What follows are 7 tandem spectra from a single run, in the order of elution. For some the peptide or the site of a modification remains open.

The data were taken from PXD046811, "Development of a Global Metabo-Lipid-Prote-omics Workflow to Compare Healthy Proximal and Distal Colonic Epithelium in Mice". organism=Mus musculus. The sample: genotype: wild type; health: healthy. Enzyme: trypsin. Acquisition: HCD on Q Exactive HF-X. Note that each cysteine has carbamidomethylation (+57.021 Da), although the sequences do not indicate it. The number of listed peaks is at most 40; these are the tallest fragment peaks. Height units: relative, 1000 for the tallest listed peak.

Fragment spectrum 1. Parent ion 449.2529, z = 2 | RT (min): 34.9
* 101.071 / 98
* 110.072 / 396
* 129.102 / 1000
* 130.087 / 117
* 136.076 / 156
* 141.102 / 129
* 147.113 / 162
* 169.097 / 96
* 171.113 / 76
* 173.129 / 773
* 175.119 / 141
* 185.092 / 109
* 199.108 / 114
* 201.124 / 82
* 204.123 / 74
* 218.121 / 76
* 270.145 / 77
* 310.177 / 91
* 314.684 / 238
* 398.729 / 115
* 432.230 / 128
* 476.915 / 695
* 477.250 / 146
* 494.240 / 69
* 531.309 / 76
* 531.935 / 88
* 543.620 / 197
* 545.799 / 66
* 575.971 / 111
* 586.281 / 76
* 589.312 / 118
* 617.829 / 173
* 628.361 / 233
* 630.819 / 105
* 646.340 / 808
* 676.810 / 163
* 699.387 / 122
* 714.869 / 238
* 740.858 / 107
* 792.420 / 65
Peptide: no peptide assigned

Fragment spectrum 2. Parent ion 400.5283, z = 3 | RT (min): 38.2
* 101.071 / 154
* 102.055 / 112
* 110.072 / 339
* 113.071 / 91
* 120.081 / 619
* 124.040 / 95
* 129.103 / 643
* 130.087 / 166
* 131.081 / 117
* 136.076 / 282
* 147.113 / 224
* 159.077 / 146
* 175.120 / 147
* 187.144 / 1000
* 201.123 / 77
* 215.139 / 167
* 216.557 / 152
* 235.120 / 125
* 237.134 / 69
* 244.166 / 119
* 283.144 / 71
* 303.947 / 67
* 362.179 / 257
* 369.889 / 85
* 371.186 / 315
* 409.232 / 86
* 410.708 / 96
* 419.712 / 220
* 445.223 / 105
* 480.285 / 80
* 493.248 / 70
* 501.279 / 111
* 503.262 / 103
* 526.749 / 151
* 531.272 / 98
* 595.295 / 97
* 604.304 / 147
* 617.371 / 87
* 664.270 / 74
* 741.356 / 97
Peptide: not identified

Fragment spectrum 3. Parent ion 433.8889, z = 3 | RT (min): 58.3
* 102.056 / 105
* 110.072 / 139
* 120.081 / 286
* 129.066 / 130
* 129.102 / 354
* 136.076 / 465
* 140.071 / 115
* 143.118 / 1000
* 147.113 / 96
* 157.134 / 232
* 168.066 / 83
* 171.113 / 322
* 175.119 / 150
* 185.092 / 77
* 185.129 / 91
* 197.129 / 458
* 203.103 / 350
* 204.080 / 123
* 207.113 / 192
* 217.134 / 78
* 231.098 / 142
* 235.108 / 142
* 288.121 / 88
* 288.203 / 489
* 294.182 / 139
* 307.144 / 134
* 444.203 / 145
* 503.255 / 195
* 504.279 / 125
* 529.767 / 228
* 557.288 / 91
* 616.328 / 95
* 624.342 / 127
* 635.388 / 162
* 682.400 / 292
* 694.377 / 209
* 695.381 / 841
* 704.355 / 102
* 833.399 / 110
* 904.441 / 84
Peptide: none found
Several fragments fit a peptide of similar m/z: TEYAEFLHCK, charge 3, m/z 433.20; its peaks: y1 (147.11), b2 (231.10), y2 (307.14), y3 (444.20), y4 (557.29), y5 (704.36), y6 (833.40), y7 (904.44)

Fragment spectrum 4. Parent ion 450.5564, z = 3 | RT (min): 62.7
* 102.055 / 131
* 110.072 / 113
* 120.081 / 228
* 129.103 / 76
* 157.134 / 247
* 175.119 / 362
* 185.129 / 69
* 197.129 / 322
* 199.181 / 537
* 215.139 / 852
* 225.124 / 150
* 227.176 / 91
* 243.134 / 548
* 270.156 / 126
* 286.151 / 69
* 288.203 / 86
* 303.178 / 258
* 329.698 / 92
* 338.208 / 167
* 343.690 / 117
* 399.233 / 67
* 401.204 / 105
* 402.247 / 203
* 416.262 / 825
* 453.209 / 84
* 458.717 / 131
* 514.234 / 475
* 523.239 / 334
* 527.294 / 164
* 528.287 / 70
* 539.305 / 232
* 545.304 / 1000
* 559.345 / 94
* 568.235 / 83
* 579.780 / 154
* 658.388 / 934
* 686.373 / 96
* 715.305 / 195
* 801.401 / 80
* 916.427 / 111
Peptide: TPNQDTEFLQR isolated at M+1
Assignment confidence: likely, 75%
What each peak is: immonium E (102.06), immonium F (120.08), y1 (175.12), y2-NH3 (286.15), y2 (303.18), y3-NH3 (399.23), y3 (416.26)

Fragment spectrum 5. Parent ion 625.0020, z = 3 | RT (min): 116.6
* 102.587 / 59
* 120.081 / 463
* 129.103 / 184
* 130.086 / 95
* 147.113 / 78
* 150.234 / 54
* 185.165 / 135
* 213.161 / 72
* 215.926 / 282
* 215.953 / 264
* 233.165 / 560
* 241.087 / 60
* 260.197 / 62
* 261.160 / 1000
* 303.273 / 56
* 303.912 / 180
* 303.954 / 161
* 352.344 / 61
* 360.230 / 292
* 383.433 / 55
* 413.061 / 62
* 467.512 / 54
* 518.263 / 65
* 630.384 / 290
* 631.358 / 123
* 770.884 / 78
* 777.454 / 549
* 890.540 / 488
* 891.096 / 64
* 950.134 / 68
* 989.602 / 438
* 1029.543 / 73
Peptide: no confident match
Several fragments fit a peptide of similar m/z: LFVLFGAEILK, charge 2, m/z 625.38; its peaks: y1 (147.11), y2 (260.20), b2 (261.16), b3 (360.23), y6 (630.38), y7 (777.45), y8 (890.54), y9 (989.60)

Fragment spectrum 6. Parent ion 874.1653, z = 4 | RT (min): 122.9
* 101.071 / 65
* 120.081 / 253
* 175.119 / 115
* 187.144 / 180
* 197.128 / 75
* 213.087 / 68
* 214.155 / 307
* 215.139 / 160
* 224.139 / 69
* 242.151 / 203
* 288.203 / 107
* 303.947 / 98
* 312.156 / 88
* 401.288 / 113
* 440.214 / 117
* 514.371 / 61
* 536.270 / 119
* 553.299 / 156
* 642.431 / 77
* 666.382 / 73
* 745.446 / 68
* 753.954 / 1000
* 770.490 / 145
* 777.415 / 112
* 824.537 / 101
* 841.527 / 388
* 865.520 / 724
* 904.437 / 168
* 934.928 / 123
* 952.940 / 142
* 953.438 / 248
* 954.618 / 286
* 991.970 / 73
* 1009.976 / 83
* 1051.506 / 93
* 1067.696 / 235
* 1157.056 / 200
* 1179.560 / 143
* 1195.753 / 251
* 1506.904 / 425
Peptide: not identified

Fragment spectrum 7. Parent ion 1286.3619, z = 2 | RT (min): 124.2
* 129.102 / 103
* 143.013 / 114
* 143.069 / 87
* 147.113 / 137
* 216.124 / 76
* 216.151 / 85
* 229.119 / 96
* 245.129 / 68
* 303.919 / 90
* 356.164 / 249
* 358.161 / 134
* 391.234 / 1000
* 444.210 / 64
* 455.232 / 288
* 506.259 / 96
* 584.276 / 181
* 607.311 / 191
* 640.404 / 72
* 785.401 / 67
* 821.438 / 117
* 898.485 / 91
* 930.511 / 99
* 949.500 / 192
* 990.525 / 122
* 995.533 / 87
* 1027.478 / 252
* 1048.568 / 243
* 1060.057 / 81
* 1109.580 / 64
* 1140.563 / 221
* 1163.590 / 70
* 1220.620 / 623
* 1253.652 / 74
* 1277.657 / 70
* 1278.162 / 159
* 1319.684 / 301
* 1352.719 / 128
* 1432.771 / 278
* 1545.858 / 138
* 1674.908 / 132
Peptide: no peptide assigned